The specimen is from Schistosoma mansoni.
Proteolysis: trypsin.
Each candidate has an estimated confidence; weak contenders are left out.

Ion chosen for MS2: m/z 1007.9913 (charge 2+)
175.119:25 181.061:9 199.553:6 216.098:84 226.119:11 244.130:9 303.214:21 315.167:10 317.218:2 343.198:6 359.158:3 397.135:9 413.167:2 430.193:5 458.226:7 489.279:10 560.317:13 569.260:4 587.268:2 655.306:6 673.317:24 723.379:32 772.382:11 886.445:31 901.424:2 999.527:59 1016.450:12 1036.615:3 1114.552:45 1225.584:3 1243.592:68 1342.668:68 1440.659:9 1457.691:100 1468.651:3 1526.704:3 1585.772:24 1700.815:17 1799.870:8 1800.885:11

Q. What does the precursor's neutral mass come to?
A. 2013.968 Da [(m/z − 1.00728) × 2].

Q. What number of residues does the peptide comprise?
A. Number of residues: 17.

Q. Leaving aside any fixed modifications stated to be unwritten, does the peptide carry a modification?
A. Modifications to report: none.

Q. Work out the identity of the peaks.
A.
y1 +R 175.12
y2 +K 303.21
y4 +GE 489.28
y5 +A 560.32
y6 +Y 723.38
y7 +Y 886.45
y8 +L 999.53
y9 +D 1114.55
y10 +E 1243.59
y11 +V 1342.67
y12 +D 1457.69
y13 +K 1585.77
y14 +D 1700.82
y15 +V 1799.87
b2 +SQ 216.10
b3 +V 315.17
b4 +D 430.19
b6 +KD 673.32
b7 +V 772.38
b8 +E 901.42
b9 +D 1016.45
b13 1526.70
y10-H2O 1225.58
y12-NH3 1440.66
b4-NH3 413.17
b6-H2O 655.31
int(DK) 244.13
int(VDK) 343.20
int(DKD) 359.16
int(VDKD) 458.23
y15 isotope 1800.89

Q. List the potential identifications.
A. SQVDKDVEDLYYAGEKR [99%]

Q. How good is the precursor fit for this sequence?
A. Theoretical m/z 1007.9895; mass error +1.8 ppm.

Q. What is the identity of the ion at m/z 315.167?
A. At m/z 315.167: b3, corresponding to the first 3 residues (SQV), charge 1+.

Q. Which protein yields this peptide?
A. Annexin B2 (C3VEV0), residues 191 to 207; number of other genes with the same peptide: 2.